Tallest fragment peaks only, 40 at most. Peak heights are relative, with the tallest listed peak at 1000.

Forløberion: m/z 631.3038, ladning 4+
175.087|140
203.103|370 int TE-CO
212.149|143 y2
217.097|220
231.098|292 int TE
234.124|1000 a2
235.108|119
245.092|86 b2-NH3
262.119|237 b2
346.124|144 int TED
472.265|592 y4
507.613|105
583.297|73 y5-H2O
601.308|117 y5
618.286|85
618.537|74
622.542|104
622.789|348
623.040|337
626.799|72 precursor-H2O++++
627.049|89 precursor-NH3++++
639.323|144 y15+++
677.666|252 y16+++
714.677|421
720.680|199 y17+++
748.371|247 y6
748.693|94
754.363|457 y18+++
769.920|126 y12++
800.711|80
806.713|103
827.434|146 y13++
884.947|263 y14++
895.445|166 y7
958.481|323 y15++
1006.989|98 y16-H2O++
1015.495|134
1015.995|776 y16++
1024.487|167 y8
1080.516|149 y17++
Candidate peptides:
* NFTEDFDDEK[Label:13C(6)15N(2)]LK[Label:13C(6)15N(2)]EFFEPYGK[Label:13C(6)15N(2)]: 0.99
PTMs: a heavy SILAC label on K10, a heavy SILAC label on K12 and a heavy SILAC label on K20 | Molecular formula: C98[13C]18H160N18[15N]6O38 | Precursor error: +4.3 ppm | Share of listed intensity explained: 74% | Bonds covered: 13 of 19 | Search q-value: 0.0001 | Protein match: Polyadenylate-binding protein (pAbp, P21187) | Protein's organism: Drosophila melanogaster | Precursor neutral mass: 2521.186 Da | Residues the ladder does not order: N1-F2, E9-K12, P17-Y18, G19-K20

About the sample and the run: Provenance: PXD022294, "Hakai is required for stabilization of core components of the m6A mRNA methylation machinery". The material is from Drosophila melanogaster. Recorded for this sample: strain: S2R+; material: cells; silac mix: Hakai knockdown (heavy) vs lacZ control knockdown (light), forward. Protease for the digest: trypsin. Instrument used: Q Exactive Plus. Fragmentation used: HCD.